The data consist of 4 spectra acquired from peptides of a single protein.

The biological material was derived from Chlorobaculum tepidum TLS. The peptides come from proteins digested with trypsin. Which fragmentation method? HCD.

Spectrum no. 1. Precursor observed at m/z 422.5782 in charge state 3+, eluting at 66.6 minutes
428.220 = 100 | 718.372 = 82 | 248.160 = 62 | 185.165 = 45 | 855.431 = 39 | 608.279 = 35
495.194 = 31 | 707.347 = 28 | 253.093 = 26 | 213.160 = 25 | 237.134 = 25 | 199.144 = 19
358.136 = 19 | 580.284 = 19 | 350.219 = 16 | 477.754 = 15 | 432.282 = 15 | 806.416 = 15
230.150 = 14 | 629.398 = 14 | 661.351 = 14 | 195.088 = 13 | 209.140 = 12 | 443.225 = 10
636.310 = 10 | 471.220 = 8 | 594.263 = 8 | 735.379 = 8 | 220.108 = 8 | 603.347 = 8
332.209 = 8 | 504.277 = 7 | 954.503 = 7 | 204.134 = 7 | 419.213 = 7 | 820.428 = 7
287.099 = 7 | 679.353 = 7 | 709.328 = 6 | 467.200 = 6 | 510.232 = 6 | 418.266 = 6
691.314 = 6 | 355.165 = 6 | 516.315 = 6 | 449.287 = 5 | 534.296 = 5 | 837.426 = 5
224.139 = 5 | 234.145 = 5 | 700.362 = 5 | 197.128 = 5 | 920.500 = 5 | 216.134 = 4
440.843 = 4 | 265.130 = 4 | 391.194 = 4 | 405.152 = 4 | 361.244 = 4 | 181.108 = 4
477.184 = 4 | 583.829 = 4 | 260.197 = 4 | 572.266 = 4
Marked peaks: 185.165: internal-VI-CO, 195.088: internal-HG, 199.144: b2, 209.140: internal-VH-CO, 213.160: internal-VI, 230.150: y2-H2O, 237.134: internal-VH, 248.160: y2, 287.099: internal-GGGD, 350.219: internal-IVH, 361.244: y3, 419.213: y9-H2O++, 428.220: y9++, 432.282: y4, 449.287: internal-VIVH, 477.754: y10++, 534.296: y11++, 583.829: y12++, 661.351: y7, 700.362: y8-H2O, 718.372: y8, 837.426: y9-H2O, 855.431: y9, 954.503: y10
First choice: VVIVHGGGDAITK
Est. probability: 99%

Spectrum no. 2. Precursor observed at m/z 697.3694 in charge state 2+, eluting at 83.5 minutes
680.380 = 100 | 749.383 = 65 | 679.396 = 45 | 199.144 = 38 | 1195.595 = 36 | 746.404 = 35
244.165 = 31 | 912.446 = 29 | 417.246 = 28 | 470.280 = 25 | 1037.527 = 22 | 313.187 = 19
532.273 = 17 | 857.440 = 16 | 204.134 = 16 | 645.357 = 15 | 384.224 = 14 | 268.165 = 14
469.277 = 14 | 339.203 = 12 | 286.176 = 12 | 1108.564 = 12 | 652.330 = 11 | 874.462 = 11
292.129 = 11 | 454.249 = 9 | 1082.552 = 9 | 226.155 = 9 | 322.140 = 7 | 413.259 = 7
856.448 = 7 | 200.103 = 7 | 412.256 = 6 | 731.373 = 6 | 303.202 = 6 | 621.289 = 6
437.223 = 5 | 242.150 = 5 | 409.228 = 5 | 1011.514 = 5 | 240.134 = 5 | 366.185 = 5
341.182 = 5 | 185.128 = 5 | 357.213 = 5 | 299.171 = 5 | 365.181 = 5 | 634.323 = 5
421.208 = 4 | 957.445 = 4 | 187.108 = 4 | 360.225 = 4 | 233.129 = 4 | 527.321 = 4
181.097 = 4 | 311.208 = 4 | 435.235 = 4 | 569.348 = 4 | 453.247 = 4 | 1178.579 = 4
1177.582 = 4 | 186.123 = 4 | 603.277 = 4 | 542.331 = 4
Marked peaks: 186.123: y2-H2O, 187.108: y2-NH3, 199.144: b2, 204.134: y2, 268.165: b3-H2O, 286.176: b3, 292.129: internal-YQ, 303.202: y3, 322.140: internal-SAY, 339.203: b4-H2O, 357.213: b4, 360.225: y4, 417.246: y5, 421.208: internal-VSAY, 532.273: y6, 645.357: y7, 731.373: b7-H2O, 746.404: y8, 749.383: b7, 856.448: y9-H2O, 857.440: y9-NH3, 874.462: y9, 1037.527: y10, 1108.564: y11, 1177.582: y12-H2O, 1178.579: y12-NH3, 1195.595: y12
First choice: VVSAYQTLDGGVGK
Est. probability: 99%
Probably co-isolated: AIQAVYPPGSTYK (2+, m/z 697.87): 185.128: b2, 313.187: b3, 384.224: b4, 652.330: y6, 912.446: y8, 1011.514: y9, 1082.552: y10

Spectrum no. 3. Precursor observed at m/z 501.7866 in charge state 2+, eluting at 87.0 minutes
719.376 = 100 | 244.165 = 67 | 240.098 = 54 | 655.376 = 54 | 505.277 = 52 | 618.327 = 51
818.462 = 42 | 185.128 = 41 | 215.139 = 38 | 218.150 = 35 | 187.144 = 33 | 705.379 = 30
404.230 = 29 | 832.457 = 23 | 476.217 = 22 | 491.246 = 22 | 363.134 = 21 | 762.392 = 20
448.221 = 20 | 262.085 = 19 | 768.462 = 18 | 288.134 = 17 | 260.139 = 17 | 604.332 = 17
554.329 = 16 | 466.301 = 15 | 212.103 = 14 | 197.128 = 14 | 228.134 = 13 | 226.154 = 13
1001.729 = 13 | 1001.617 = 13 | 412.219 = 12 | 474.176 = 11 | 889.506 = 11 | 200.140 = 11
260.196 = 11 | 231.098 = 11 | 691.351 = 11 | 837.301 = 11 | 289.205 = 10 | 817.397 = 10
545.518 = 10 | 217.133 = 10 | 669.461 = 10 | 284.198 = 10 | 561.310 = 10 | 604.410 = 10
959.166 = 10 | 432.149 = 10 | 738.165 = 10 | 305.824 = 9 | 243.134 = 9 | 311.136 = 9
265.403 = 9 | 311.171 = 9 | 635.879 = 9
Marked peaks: 226.154: y2-H2O, 244.165: y2, 262.085: internal-GGM(ox), 284.198: b3, 363.134: internal-TGGM(ox), 554.329: y6-CH4SO, 561.310: y5, 618.327: y6, 655.376: y7-CH4SO, 719.376: y7, 768.462: y8-CH4SO, 832.457: y8
First choice: GIITGGM(ox)IPK
Est. probability: 99%
Probably co-isolated: IALTIAGSEK (2+, m/z 501.79): 185.128: b2, 491.246: y5, 604.332: y6, 705.379: y7, 818.462: y8

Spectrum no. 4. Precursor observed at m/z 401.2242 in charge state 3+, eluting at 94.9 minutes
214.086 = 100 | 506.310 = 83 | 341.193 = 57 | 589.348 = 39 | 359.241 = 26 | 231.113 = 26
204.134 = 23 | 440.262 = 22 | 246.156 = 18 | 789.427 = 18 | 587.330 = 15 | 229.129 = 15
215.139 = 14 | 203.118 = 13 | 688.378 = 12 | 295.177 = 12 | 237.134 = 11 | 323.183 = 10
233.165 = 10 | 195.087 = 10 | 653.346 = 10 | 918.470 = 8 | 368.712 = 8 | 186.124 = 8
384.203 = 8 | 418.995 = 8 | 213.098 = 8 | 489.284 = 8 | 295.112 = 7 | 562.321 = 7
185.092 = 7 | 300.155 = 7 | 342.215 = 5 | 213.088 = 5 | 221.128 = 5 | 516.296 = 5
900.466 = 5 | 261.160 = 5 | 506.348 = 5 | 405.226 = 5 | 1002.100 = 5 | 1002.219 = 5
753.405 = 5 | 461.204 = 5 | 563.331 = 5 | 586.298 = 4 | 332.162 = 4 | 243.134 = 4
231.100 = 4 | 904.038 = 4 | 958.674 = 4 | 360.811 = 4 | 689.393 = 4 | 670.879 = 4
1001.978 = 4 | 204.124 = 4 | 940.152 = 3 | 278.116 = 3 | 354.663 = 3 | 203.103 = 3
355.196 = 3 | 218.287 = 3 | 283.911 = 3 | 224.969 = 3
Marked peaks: 186.124: y2-H2O, 204.134: y2, 300.155: internal-GLE, 323.183: y3-H2O, 341.193: y3, 384.203: internal-FVH, 440.262: y4, 587.330: y5, 688.378: y6, 789.427: y7, 900.466: y8-H2O, 918.470: y8
First choice: LGLETTFVHGK
Est. probability: 99%

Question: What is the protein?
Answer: Acetylglutamate kinase (argB, P59297).

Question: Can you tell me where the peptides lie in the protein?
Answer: VVIVHGGGDAITK (49-61), LGLETTFVHGK (66-76), GIITGGMIPK (221-230), VVSAYQTLDGGVGK (231-244).

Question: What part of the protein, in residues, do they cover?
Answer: Coverage by residue: 48 of 285 (17%).